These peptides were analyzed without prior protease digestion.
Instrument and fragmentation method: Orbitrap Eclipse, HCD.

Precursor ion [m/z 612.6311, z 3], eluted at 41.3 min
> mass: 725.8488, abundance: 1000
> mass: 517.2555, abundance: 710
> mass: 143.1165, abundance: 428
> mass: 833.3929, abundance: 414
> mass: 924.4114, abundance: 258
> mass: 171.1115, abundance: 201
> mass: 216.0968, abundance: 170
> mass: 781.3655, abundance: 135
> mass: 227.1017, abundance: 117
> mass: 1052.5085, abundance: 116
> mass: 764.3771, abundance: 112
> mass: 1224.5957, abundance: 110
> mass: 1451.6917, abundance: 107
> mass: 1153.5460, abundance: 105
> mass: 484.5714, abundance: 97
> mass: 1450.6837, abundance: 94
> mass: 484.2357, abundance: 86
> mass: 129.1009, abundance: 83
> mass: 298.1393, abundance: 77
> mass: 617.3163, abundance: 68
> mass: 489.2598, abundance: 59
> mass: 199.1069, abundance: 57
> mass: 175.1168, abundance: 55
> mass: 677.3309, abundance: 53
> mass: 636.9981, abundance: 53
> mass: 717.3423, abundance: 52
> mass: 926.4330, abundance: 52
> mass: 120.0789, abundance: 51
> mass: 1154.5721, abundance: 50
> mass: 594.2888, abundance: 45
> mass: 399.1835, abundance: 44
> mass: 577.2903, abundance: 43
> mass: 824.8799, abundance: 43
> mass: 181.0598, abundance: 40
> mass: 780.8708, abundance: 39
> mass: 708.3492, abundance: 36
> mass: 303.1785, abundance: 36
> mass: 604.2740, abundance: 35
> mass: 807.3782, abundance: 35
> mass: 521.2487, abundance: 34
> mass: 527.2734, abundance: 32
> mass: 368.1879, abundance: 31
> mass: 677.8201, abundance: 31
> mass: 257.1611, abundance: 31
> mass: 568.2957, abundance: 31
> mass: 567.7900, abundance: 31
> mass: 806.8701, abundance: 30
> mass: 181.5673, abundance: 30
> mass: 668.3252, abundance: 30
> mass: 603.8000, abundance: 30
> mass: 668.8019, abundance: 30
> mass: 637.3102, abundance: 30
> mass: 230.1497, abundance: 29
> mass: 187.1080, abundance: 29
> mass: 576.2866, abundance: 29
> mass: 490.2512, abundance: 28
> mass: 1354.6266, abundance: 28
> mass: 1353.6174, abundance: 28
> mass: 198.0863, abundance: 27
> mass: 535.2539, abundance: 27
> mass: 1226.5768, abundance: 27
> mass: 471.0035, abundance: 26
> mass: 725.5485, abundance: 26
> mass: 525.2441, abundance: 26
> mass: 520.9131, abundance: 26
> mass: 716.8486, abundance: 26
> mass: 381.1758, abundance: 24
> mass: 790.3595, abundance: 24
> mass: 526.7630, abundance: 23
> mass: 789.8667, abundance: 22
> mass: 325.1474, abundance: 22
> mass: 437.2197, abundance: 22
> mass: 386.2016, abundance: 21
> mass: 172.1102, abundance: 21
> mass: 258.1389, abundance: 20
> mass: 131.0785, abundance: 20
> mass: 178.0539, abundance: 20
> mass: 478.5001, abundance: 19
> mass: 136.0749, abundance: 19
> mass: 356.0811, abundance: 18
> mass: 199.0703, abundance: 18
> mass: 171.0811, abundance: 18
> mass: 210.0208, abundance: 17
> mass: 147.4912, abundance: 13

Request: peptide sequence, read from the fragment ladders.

Precursor: m/z 612.6311; charge: 3+; neutral mass: 1834.871 Da.

The y ladder begins at 19.018 (water plus a proton) and is read from the C-terminus:
y1 175.1168: +156.0990 = R
y2 303.1785: +128.0617 = Q
y3 489.2598: +186.0813 = W
y4 617.3163: +128.0565 = Q
y5 764.3771: +147.0608 = F
y6 924.4114: +160.0343 = C(+57.02)
y7 1052.5085: +128.0971 = K
y8 1153.5460: +101.0375 = T
y9 1224.5957: +71.0497 = A
y11 1450.6837: +226.0880 = perhaps E + P (order unknown)
The last y ion falls 385.20 short of MH+, which corresponds to a gap (residues unknown)

The b series goes from the N-terminus, and its starting value is a proton (1.007):
b2 171.1115: +170.1042 = perhaps A + V, or G + L/I (order unknown)
b4 386.2016: +215.0901 = perhaps N + T, or Q + S (order unknown)

From these steps alone: [170.1042][215.0901][226.0880]ATKC(cam)FQWQR.

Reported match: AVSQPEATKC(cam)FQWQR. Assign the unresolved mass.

170.1042: AV, 170.106 by calculation
215.0901: SQ, 215.091 by calculation
226.0880: PE, 226.095 by calculation
Calculated mass 1834.878 Da; observed 1834.871 Da.

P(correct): 99%
Annotation: Imm-F at 120.0789, a2 at 143.1165, b2 at 171.1115, y1 at 175.1168, internal-VS at 187.1080, internal-SQ-18 at 198.0863, internal-PE-28 at 199.1069, internal-SQ at 216.0968, internal-PE at 227.1017, a3 at 230.1497, internal-PEA at 298.1393, y2 at 303.1785, b4-18 at 368.1879, b4 at 386.2016, y3 at 489.2598, y7^2+ at 526.7630, y8^2+ at 577.2903, b6-18 at 594.2888, y9-18^2+ at 603.8000, y4 at 617.3163, y10-18^2+ at 668.3252, y10-17^2+ at 668.8019, y10^2+ at 677.3309, y11-18^2+ at 716.8486, y11-17^2+ at 717.3423, y11^2+ at 725.8488, y5 at 764.3771, y12-18^2+ at 780.8708, y12-17^2+ at 781.3655, y12^2+ at 789.8667, y13-17^2+ at 824.8799, y13^2+ at 833.3929, y6 at 924.4114, y7 at 1052.5085, y8 at 1153.5460, y9 at 1224.5957, y10 at 1353.6174, y10 isotope at 1354.6266, y11 at 1450.6837, y11 isotope at 1451.6917